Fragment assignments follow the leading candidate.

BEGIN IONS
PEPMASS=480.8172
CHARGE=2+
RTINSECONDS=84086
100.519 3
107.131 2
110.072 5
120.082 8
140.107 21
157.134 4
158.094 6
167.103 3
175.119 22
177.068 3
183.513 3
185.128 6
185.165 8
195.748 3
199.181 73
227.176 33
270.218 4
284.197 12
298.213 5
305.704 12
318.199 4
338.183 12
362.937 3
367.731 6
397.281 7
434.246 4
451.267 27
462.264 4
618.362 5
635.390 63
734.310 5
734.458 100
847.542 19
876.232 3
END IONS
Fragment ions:
* 175.12 = y1
* 338.18 = y2
* 451.27 = y3
* 635.39 = y4
* 318.20 = y4^2
* 734.46 = y5
* 367.73 = y5^2
* 847.54 = y6
* 227.18 = b2
* 158.09 = y1-NH3
* 618.36 = y4-NH3
* 199.18 = a2
* 270.22 = int. K[Propionyl]L-CO
* 284.20 = int. VK[Propionyl]
* 298.21 = int. K[Propionyl]L
* 397.28 = int. LVK[Propionyl]
Proposed peptides:
- LLVK[Propionyl]LYR | high
Modifications: propionylation on K4
Formula: C47H81N11O10
Calculated mass: 959.6168 Da
Mass error: +3.2 ppm
Intensity explained: 80%
Backbone bonds with an ion: 6 of 6
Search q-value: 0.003
Measured neutral mass: 959.620 Da
Order not fixed by the main ion series: none

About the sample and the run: organism=Homo sapiens. Sample details: extract: histone enrichment, propionylation and phenyl isocyanate derivatisation. The protease here was trypsin. Measurements were performed with Q Exactive HF as the instrument.